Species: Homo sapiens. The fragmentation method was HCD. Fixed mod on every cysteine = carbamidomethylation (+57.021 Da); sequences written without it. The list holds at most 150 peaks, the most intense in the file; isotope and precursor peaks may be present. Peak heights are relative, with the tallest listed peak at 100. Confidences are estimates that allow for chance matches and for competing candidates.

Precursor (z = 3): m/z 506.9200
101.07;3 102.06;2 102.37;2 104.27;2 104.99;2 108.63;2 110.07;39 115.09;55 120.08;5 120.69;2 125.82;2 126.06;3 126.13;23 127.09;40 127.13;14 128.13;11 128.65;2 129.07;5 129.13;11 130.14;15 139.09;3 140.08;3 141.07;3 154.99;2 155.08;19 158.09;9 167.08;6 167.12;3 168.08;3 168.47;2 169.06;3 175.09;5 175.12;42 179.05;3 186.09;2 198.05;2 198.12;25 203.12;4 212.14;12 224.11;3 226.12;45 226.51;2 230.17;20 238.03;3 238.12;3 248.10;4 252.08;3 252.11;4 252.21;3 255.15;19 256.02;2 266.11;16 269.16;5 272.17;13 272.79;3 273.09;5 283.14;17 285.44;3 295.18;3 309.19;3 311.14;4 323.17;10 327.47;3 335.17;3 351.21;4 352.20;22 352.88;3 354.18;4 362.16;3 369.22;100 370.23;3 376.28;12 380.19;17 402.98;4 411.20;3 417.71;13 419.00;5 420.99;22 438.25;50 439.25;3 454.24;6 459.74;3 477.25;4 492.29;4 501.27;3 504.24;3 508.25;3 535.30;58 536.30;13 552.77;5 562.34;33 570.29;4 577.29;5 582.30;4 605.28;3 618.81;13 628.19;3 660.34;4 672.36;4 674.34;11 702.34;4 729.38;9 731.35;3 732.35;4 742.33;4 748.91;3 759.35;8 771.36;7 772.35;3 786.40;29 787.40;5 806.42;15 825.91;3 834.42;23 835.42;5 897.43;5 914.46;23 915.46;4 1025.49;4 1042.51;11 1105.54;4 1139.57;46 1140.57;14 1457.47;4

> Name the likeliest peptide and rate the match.
PQGPPQQGGHPPPPQ [99%]

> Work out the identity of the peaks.
  101.07 imm(Q)
  110.07 imm(H)
  129.07 y1-H2O
  198.12 a2
  226.12 b2
  252.11 int GGH
  255.15 a3
  266.11 b3-NH3
  283.14 b3
  323.17 y3-H2O
  352.20 a4
  380.19 b4
  438.25 y4
  439.25 y4 iso1
  477.25 b5
  508.25 int PPQQG
  535.30 y5
  536.30 y5 iso1
  570.29 y11^2
  618.81 y12^2
  672.36 y6
  729.38 y7
  786.40 y8
  787.40 y8 iso1
  897.43 y9-NH3
  914.46 y9
  915.46 y9 iso1
  1025.49 y10-NH3
  1042.51 y10
  1139.57 y11
  1140.57 y11 iso1

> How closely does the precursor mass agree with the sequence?
Theory gives m/z 506.9198; the error is then +0.4 ppm.